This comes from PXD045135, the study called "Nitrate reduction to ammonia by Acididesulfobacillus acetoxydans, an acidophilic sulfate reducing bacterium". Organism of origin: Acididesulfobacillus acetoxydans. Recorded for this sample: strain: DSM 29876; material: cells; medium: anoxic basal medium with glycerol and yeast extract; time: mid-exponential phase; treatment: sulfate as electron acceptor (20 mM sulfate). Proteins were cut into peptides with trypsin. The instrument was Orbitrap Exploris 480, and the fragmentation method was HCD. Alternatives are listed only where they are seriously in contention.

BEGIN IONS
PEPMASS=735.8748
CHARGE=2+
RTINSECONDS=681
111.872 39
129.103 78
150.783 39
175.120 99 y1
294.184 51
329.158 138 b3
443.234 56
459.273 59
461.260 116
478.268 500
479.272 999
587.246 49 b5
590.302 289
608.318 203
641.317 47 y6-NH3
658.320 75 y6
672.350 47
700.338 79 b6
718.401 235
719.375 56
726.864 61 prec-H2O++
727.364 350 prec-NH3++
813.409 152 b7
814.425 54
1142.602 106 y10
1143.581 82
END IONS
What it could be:
- RGDEEIIPNGNTR [fairly high]
Formula: C59H99N21O23 | Bond coverage: 5 of 12 | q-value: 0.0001 | Source protein: H(+)/Cl(-) exchange transporter ClcA (DEACI_0494, A0A8S0X381) | Protein positions: 490-502 | Species: Acididesulfobacillus acetoxydans | Observed mass: 1469.735 Da